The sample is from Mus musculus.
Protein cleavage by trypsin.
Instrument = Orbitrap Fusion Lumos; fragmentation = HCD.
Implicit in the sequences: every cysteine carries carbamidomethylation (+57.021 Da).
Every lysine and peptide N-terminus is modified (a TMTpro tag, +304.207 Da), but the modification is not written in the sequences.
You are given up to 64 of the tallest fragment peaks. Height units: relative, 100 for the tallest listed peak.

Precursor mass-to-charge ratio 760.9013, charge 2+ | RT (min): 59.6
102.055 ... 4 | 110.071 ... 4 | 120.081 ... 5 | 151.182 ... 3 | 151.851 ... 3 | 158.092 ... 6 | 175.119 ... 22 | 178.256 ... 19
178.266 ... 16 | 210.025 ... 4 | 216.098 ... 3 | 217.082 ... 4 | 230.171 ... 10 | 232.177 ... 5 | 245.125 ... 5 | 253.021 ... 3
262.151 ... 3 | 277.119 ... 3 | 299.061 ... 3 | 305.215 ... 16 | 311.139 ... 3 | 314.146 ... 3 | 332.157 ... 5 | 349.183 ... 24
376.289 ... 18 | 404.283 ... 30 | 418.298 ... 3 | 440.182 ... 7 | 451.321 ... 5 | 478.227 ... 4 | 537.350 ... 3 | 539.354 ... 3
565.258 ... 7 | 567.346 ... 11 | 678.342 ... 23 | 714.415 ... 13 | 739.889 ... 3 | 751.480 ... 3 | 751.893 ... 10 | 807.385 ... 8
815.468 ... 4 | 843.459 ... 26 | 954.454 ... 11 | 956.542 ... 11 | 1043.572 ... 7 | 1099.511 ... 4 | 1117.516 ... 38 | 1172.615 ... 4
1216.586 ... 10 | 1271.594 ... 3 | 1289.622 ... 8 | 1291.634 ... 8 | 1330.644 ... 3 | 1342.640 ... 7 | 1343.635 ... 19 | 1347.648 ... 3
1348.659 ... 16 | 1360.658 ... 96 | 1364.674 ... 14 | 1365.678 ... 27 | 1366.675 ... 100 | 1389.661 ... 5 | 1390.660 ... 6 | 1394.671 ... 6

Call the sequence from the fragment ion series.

The precursor has m/z 760.9013 and charge 2+, which gives a neutral mass of 1519.788 Da.

The y ions, taken from the C-terminus, build up from water plus a proton (19.018):
y1 175.119: +156.101 = R
y2 262.151: +87.032 = S
y3 349.183: +87.032 = S
y4 478.227: +129.044 = E
y5 565.258: +87.031 = S
y6 678.342: +113.084 = L/I
y7 807.385: +129.043 = E
y8 954.454: +147.069 = F
y9 1117.516: +163.062 = Y
Beyond the last y ion, up to the whole peptide (MH+): 403.28 = V with the terminal +304.21

Stepping through the b ions from the N-terminus, beginning from a proton (1.007):
b1 404.283: +403.276 = V with the terminal +304.21
b2 567.346: +163.063 = Y
b3 714.415: +147.069 = F
b4 843.459: +129.044 = E
b5 956.542: +113.083 = L/I
b6 1043.572: +87.030 = S
b7 1172.615: +129.043 = E
The whole peptide (MH+ - H2O) lies 330.17 above the last b ion, matching an unassigned stretch

VYFEISESSR, calculated mass 1519.784 Da, is the peptide that was matched. These steps cannot tell L from I.

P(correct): 99%
Assigned peaks: 102.055 is immonium E; 120.081 is immonium F; 158.092 is y1-NH3+; 175.119 is y1+; 245.125 is y2-NH3+; 262.151 is y2+; 305.215 is tag ion; 332.157 is y3-NH3+; 349.183 is y3+; 376.289 is a1+; 404.283 is b1+; 440.182 is int. YFE; 478.227 is y4+; 539.354 is a2+; 565.258 is y5+; 567.346 is b2+; 678.342 is y6+; 714.415 is b3+; 751.893 is p-H2O++; 807.385 is y7+; 815.468 is a4+; 843.459 is b4+; 954.454 is y8+; 956.542 is b5+; 1043.572 is b6+; 1099.511 is y9-H2O+; 1117.516 is y9+; 1172.615 is b7+